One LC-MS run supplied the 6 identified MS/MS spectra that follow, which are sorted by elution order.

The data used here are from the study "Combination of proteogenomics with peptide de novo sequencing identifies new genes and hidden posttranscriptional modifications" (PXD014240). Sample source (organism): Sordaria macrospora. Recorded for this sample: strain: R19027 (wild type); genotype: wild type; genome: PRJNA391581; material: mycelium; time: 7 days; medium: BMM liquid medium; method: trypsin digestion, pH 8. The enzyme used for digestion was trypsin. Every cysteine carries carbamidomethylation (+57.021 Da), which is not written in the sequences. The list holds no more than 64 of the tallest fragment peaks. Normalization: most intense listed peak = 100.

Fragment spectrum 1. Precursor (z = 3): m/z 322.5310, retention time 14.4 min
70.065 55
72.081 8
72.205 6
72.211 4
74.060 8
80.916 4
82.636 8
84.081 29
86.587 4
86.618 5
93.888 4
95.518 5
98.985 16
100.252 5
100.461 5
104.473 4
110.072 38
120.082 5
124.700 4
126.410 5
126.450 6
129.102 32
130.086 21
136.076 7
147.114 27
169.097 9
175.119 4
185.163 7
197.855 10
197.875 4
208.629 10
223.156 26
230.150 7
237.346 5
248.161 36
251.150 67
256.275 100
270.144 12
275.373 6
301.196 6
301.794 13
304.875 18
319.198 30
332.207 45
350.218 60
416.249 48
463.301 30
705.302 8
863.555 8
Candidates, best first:
1. HLVLSPATK	firm
PTMs: none; Calculated mass: 964.5706 Da; Precursor error: +0.6 ppm
Ions assigned:
251.150: b2+
350.218: b3+
70.065: immonium P
416.249: y4+
332.207: b3-H2O+
110.072: immonium H
248.161: y2+
129.102: y1-H2O+
319.198: y3+
463.301: b4+
84.081: immonium K-NH3
147.114: y1+
223.156: a2+
130.086: y1-NH3+
270.144: PAT internal
208.629: y4++
169.097: PA internal
74.060: y1++
72.081: immonium V
230.150: y2-H2O+

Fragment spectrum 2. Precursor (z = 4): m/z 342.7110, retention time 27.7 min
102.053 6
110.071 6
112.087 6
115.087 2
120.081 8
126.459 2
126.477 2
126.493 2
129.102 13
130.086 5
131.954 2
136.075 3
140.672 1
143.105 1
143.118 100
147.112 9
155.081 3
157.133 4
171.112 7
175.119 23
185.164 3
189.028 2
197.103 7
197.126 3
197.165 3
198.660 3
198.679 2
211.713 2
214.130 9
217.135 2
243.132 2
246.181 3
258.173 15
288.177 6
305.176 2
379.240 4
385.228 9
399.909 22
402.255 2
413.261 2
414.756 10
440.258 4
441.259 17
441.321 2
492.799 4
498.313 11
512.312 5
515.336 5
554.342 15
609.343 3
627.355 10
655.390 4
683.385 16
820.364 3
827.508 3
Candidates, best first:
1. GIGRGVALELARR	firm
PTMs: none; Calculated mass: 1366.8157 Da; Precursor error: -0.6 ppm
Ions assigned:
143.118: a2+
175.119: y1+
399.909: y11+++
441.259: b5+
258.173: y4++
498.313: y4-NH3+
414.756: y7++
627.355: y5-NH3+
385.228: y3-NH3+
214.130: GR internal
171.112: b2+
102.053: immonium E
112.087: immonium R-NH3
515.336: y4+
492.799: y9++
379.240: y6++
413.261: a5+
402.255: y3+
243.132: LE internal

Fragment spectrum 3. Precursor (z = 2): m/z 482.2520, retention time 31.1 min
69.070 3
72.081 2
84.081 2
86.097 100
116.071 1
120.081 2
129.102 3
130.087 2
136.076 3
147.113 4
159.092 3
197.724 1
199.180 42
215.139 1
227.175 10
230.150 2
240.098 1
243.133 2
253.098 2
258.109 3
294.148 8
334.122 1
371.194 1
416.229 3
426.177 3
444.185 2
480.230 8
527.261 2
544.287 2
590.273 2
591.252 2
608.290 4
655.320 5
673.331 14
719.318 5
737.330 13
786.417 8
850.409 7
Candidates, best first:
1. ILEQWM(ox)K	good
PTMs: oxidation on M6; Calculated mass: 962.4895 Da; Precursor error: -0.1 ppm
Ions assigned:
86.097: immonium L/I
199.180: a2+
673.331: y5-CH4SO+
737.330: y5+
227.175: b2+
480.230: y3+
786.417: y6-CH4SO+
294.148: y2+
850.409: y6+
719.318: y5-H2O+
147.113: y1+
608.290: y4+
129.102: y1-H2O+
426.177: EQW-H2O internal
416.229: y3-CH4SO+
258.109: EQ internal
159.092: immonium W
243.133: LE internal
544.287: y4-CH4SO+
230.150: y2-CH4SO+
590.273: y4-H2O+
591.252: y4-NH3+
444.185: EQW internal
84.081: immonium K-NH3
130.087: y1-NH3+
334.122: WM(ox) internal
215.139: LE-CO internal
371.194: LEQ internal
240.098: EQ-H2O internal

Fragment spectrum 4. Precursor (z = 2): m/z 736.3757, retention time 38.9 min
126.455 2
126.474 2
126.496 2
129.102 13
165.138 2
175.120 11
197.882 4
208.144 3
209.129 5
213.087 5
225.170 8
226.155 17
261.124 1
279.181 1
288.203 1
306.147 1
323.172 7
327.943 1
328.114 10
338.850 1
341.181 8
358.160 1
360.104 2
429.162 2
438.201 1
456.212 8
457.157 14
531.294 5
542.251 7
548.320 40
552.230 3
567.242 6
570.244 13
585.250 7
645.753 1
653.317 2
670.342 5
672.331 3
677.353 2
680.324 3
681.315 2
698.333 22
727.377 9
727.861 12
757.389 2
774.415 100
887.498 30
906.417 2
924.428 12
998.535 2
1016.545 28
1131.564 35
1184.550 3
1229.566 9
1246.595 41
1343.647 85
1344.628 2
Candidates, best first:
1. KPDDELPEPYLR	firm
PTMs: none; Calculated mass: 1470.7355 Da; Precursor error: +0.9 ppm
Ions assigned:
774.415: y6+
1343.647: y11+
1246.595: y10+
548.320: y4+
1131.564: y9+
887.498: y7+
1016.545: y8+
698.333: b6+
226.155: b2+
457.157: PDDE internal
570.244: PDDEL internal
727.861: prec-NH3++
924.428: b8+
175.120: y1+
328.114: PDD internal
1229.566: y10-NH3+
727.377: prec-H2O++
456.212: b4+
341.181: b3+
585.250: b5+
323.172: b3-H2O+
567.242: b5-H2O+
670.342: a6+
209.129: b2-NH3+
213.087: PD internal
531.294: y4-NH3+
208.144: b2-H2O+
680.324: b6-H2O+
672.331: y11++
1184.550: b10+
681.315: b6-NH3+
998.535: y8-H2O+
757.389: y6-NH3+
677.353: y5+
906.417: b8-H2O+
360.104: DDE internal
358.160: DEL internal
438.201: b4-H2O+
261.124: PY internal
288.203: y2+

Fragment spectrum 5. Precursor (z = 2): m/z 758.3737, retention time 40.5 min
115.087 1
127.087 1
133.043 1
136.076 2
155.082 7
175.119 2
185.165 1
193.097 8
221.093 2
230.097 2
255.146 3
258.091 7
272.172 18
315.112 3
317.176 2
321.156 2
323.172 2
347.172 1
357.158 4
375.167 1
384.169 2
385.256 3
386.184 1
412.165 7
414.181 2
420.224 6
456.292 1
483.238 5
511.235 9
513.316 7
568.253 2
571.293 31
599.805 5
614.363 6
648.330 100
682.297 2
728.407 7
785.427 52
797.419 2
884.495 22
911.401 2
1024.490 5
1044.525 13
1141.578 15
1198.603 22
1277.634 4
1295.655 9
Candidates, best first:
1. GYPGPCVGNTGAIPR	firm
PTMs: only the fixed ones; Calculated mass: 1514.7300 Da; Precursor error: +1.9 ppm
Ions assigned:
648.330: y13++
785.427: y8+
571.293: y11++
1198.603: y12+
884.495: y9+
272.172: y2+
1141.578: y11+
1044.525: y10+
511.235: PGPCV internal
1295.655: y13+
193.097: a2+
513.316: y5+
155.082: PG internal
728.407: y7+
258.091: PC internal
412.165: PGPC internal
614.363: y6+
599.805: y12++
1277.634: y13-H2O+
357.158: b4-H2O+
315.112: GPC internal
385.256: y3+
255.146: y2-NH3+
136.076: immonium Y
175.119: y1+
414.181: GPCV internal
230.097: PC-CO internal
221.093: b2+
568.253: PGPCVG internal
133.043: immonium C(cam)
127.087: PG-CO internal
456.292: y4+
375.167: b4+
347.172: a4+

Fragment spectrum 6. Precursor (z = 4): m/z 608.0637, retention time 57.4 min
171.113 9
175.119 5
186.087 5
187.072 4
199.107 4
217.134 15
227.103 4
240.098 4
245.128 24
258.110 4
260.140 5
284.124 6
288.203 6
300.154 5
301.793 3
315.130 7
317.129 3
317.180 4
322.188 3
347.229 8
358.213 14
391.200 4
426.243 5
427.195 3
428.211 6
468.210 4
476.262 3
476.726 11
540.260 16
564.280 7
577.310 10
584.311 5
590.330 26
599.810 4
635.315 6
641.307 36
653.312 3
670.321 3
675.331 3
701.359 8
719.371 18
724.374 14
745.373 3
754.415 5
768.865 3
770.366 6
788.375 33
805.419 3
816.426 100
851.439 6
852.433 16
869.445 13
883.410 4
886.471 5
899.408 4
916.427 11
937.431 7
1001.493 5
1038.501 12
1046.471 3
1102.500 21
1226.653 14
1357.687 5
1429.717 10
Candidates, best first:
1. TSHTTNKVPFIMANAPEGWSLK	good
PTMs: none; Calculated mass: 2428.2209 Da; Precursor error: +2.0 ppm
Ions assigned:
816.426: y7+
590.330: y5+
719.371: y6+
358.213: PFI internal
1226.653: b11+
869.445: b8+
701.359: y6-H2O+
347.229: y3+
851.439: b8-H2O+
284.124: PEG internal
1001.493: y9+
1357.687: b12+
427.195: b4+
670.321: PEGWSL internal
317.129: MAN internal
Looks chimeric with: IGEQFTAM(ox)FR [z=2] - b2+ 171.113, y1+ 175.119, b3+ 300.154, y2+ 322.188, b4+ 428.211, y4+ 540.260, y5+ 641.307, y6+ 788.375, y9+ 1102.500